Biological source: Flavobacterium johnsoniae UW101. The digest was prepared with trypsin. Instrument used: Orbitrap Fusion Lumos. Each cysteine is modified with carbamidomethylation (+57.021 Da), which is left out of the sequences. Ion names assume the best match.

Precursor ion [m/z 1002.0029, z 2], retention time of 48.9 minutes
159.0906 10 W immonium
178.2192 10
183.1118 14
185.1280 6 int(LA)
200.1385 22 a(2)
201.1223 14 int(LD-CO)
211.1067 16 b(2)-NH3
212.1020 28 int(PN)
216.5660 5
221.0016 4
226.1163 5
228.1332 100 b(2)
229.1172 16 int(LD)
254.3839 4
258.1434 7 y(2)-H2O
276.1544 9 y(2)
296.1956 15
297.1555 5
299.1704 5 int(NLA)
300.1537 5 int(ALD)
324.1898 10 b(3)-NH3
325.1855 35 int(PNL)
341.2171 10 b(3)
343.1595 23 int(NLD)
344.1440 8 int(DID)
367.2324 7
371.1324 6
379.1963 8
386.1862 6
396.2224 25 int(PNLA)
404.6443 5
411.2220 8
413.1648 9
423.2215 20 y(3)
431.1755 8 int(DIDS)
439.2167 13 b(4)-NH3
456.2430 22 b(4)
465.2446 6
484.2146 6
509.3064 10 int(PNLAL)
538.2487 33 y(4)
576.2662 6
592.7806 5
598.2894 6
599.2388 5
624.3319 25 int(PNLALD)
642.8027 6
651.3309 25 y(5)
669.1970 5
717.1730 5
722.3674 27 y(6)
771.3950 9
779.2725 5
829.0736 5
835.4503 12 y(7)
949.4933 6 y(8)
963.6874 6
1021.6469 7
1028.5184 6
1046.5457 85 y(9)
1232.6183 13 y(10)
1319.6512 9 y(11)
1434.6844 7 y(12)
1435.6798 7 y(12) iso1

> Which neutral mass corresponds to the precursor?
Multiplying (m/z − 1.00728) by 2 gives a neutral mass of 2001.991 Da.

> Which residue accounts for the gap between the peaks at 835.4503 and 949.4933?
The two peaks differ by 114.0430; this matches asparagine (N), residue mass 114.0429.

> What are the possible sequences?
LNLDIDSWPNLALDFEK
Confidence: 0.99

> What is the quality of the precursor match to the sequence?
The calculated m/z is 1002.0097, so the error is -6.7 ppm.

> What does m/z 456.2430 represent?
Identity of m/z 456.2430: b(4) - the first 4 residues (LNLD), charge 1+.